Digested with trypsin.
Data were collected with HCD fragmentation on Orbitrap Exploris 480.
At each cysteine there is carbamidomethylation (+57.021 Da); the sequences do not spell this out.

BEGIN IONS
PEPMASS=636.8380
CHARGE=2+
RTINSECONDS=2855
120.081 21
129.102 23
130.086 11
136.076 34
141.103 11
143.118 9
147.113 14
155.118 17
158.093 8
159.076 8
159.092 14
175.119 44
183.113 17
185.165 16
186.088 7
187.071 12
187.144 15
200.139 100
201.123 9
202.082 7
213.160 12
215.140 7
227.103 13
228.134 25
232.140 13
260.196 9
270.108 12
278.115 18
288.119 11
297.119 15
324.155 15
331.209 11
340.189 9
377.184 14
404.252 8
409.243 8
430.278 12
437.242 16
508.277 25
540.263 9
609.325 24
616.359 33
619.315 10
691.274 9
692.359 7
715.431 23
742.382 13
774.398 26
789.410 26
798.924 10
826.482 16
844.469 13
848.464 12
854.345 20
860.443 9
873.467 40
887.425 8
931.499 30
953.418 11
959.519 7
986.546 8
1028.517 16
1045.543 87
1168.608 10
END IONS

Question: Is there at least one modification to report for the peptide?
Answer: No modification to report.

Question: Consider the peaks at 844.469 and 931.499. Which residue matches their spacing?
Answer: The peaks are 87.030 apart, matching serine (S) with residue mass 87.032.

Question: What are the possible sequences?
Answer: NLNSEVWVVGR, 99%

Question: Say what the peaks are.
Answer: 200.139 a2+, 1045.543 y9+, 175.119 y1+, 616.359 y5+, 931.499 y8+, 228.134 b2+, 715.431 y6+, 1028.517 y9-NH3+, 159.092 Imm-W, 844.469 y7+, 232.140 y2+, 430.278 y4+, 331.209 y3+, 158.093 y1-NH3+
Likely co-fragmented peptide: GETIVEEDIIR [z=2] - 187.071 b2+, 288.119 b3+, 774.398 y6+, 873.467 y7+, 986.546 y8+